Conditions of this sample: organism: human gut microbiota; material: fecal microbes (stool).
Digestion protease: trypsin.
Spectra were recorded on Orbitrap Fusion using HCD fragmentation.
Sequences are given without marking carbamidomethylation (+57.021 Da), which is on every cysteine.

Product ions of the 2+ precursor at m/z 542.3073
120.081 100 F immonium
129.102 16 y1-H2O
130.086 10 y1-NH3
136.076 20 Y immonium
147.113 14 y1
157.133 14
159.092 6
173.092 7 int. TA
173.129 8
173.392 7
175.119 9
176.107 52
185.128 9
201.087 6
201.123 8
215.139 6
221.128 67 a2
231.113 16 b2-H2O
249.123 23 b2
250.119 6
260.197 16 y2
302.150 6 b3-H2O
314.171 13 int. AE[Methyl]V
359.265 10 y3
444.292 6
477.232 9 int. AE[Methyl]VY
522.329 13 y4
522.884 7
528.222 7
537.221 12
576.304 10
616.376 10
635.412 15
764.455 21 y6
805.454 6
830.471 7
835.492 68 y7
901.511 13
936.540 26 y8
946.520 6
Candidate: FTAE[Methyl]VYVLK
Posterior probability: 45%
Neutral mass: 1082.600 Da